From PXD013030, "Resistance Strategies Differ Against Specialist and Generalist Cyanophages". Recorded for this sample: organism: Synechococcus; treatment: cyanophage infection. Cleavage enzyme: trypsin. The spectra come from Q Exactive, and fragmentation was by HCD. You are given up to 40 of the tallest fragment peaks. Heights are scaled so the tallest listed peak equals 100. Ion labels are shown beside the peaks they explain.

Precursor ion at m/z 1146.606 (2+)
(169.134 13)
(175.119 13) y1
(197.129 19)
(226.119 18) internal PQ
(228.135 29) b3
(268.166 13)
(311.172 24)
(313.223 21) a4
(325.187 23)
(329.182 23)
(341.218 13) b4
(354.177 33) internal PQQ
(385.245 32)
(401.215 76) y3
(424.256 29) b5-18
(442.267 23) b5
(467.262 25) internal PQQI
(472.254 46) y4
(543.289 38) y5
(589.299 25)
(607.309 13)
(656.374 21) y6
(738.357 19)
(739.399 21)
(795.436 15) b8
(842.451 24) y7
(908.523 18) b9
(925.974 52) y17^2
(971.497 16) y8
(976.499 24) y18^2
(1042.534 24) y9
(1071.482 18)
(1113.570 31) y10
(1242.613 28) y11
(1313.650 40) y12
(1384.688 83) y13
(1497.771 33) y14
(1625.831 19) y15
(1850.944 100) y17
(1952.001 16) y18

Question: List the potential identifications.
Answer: VGAITPQQIAAEAAEWLAAPER, probability 0.99

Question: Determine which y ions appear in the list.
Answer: y1, y3, y4, y5, y6, y7, y8, y9, y10, y11, y12, y13, y14, y15, y17 and y18.

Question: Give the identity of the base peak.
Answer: m/z 1850.944 is due to y17, that is, the last 17 residues (PQQIAAEAAEWLAAPER), charge 1+.

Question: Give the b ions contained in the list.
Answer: b3, b4, b5, b8 and b9.